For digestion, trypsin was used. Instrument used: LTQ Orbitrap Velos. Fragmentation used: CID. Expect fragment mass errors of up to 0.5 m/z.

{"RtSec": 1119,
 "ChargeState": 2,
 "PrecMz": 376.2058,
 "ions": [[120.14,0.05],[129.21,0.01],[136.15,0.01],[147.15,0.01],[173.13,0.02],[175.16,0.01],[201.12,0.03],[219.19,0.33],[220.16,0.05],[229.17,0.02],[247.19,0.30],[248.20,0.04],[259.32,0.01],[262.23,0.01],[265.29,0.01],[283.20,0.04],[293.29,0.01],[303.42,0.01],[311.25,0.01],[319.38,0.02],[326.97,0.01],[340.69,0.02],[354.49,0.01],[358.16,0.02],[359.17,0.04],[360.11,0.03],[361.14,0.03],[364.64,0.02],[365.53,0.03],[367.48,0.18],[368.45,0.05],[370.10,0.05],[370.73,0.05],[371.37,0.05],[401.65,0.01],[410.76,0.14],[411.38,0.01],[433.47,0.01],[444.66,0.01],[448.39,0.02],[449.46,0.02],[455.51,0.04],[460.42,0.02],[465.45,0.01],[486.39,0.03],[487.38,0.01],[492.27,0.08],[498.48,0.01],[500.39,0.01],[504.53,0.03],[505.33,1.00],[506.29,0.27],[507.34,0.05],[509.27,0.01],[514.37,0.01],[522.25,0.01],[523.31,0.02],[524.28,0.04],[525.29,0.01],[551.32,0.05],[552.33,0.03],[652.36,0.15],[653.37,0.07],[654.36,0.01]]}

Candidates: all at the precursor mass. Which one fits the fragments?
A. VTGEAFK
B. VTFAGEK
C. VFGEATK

C

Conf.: 99%
Fragment annotation: [(120.14, "imm F"), (219.19, "a_2"), (247.19, "b_2"), (248.20, "y_2"), (367.48, "parent-H2O++"), (486.39, "b_5-H2O"), (505.33, "y_5"), (506.29, "y_5 isotope"), (652.36, "y_6"), (653.37, "y_6 isotope")]